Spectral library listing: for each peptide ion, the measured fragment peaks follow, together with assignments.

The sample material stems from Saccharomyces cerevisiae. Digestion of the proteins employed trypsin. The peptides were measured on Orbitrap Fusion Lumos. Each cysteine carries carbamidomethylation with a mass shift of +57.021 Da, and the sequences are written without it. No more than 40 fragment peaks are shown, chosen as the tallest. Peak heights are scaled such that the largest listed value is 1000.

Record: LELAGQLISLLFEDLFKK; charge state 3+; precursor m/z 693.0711
120.081 (175) = Imm-F
129.102 (73) = y1-18
171.149 (79)
185.128 (85) = LA internal
186.087 (180) = GQ internal
215.139 (828) = a2
243.134 (909) = b2
257.124 (188) = AGQ internal
261.160 (92) = LF internal
275.208 (81) = y2
285.156 (97)
299.171 (191) = GQL internal
322.187 (172)
356.218 (123) = b3
370.208 (302) = LAGQ internal
422.276 (89) = y3
438.271 (108)
455.298 (99)
466.266 (115) = b5-18
483.293 (179)
494.258 (73)
535.360 (115) = y4
552.315 (70)
612.331 (80) = b6
650.388 (127) = y5
665.399 (85)
725.418 (87) = b7
733.438 (91) = y12^2
779.429 (185) = y6
825.978 (256) = y14^2
840.519 (92)
861.497 (220) = y15^2
918.039 (246) = y16^2
926.499 (564) = y7
987.589 (85)
1039.583 (478) = y8
1152.667 (234) = y9
1239.699 (1000) = y10
1352.783 (406) = y11
1465.868 (177) = y12
How sure: very high

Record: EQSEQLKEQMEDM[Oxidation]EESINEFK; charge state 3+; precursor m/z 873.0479
129.066 (683)
129.102 (441) = y1-18
147.076 (198)
147.113 (279) = y1
178.260 (190)
199.071 (278) = SE-18 internal
200.139 (210)
212.103 (212)
217.082 (327) = SE internal
240.098 (907) = b2-18
241.082 (232) = b2-17
244.093 (229) = NE internal
258.108 (487) = b2
294.181 (612) = y2
309.119 (216)
310.103 (211)
327.129 (502) = b3-18
345.140 (498) = b3
405.212 (224) = y3-18
423.224 (184) = y3
438.161 (298)
456.172 (367) = b4-18
537.267 (816) = y4
584.231 (358) = b5-18
650.351 (335) = y5
697.311 (423) = b6-18
737.383 (1000) = y6
843.421 (175) = b7
848.418 (180) = y7-18
866.425 (814) = y7
954.452 (402) = b8-18
977.458 (258) = y8-18
995.469 (745) = y8
1078.502 (309) = y9-64
1082.511 (424) = b9-18
1087.576 (381)
1142.504 (266) = y9
1193.531 (426) = y10-64
1257.530 (390) = y10
1322.571 (205) = y11-64
How sure: very high

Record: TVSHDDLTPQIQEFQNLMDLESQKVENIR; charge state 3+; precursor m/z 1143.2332
173.129 (150) = a2
175.119 (195) = y1
225.098 (148) = SH internal
226.118 (252) = PQ internal
402.246 (211) = y3
455.152 (156) = SHDD internal
467.261 (135) = PQIQ internal
531.289 (403) = y4
540.241 (178) = b5
596.305 (202) = PQIQE internal
608.338 (167) = y10^2
630.357 (398) = y5
651.273 (196)
655.268 (357) = b6
669.284 (229)
750.342 (170) = b7-18
758.452 (295) = y6
768.353 (468) = b7
851.390 (809) = b8-18
854.381 (169)
869.401 (1000) = b8
886.511 (144) = y7
973.544 (613) = y8
985.475 (141)
1038.506 (150) = y17-17^2
1076.862 (157)
1094.514 (358) = b10
1102.587 (481) = y9
1111.553 (141)
1207.597 (276) = b11
1215.673 (413) = y10
1271.642 (142) = y21-17^2
1280.146 (310) = y21^2
1280.649 (920) = y21^2 13C
1330.695 (506) = y11
1331.175 (200)
1461.738 (522) = y12
1464.713 (136)
1574.820 (189) = y13
1688.865 (213) = y14
How sure: very high

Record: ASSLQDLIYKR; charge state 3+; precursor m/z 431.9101
120.081 (132)
129.102 (378)
131.082 (279) = a2
147.113 (168)
157.134 (204)
159.076 (208) = b2
169.134 (205)
173.128 (536) = SL-28 internal
175.119 (317) = y1
185.128 (125)
185.165 (224)
201.123 (156) = SL internal
228.134 (125)
244.093 (151) = QD internal
262.139 (237)
303.213 (125) = y2
357.177 (171) = LQD internal
375.223 (127)
416.262 (167)
448.192 (176)
459.264 (398) = y7-18^2
459.757 (573) = y7-17^2
466.277 (682) = y3
468.269 (229) = y7^2
489.267 (226)
524.812 (198) = y8^2
563.330 (345)
568.327 (246) = y9^2
579.361 (542) = y4
595.262 (197)
602.352 (189)
650.351 (369)
678.357 (652)
692.445 (520) = y5
749.394 (394)
781.345 (145)
798.473 (225)
807.473 (1000) = y6
918.507 (203) = y7-17
935.532 (651) = y7
How sure: very high